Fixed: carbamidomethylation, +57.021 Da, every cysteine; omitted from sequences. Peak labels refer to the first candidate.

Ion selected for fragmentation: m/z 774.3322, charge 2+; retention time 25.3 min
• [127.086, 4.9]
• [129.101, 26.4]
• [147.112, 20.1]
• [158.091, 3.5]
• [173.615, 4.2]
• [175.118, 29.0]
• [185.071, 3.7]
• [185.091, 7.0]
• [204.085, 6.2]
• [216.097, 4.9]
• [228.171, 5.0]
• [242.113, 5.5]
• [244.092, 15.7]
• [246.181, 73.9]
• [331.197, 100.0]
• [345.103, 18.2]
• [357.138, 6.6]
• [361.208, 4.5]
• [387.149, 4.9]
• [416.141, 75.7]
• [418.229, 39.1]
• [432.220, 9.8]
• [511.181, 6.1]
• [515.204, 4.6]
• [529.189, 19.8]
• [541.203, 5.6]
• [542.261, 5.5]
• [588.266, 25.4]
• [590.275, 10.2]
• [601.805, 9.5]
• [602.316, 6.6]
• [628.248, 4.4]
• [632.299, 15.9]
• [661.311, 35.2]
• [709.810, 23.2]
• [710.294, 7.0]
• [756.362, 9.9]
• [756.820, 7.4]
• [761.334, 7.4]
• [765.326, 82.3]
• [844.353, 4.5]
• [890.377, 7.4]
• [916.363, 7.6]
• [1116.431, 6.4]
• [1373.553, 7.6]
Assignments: 175.118 [y1 +R]; 432.220 [y3 +QE]; 632.299 [y5 +AE]; 761.334 [y6 +E]; 890.377 [y7 +E]; 588.266 [y9 2+ +RE]; 709.810 [y11 2+ +NE]; 244.092 [b2 +EN]; 916.363 [b7]; 1116.431 [b9 +AE]; 1373.553 [b11 +QE]; 158.091 [y1-NH3]; 216.097 [a2]; 765.326 [precursor-H2O 2+]; 387.149 [int EQE]
Rank 1: ENEREEEAEQER (99%)
Molecular formula: C59H94N20O29
Calculated mass: 1546.6496 Da
Precursor error: +0.2 ppm
From protein: Neurosecretory protein VGF (Vgf, Q0VGU4)
Residues: 362-373
Species: Mus musculus
Order not shown by the fragments: R4-E5, A8-E9, Q10-E11

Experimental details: The sample derives from Mus musculus. Experimental condition: genotype: wild type. Protein cleavage by trypsin. Fragmentation: HCD; instrument: Q Exactive Plus.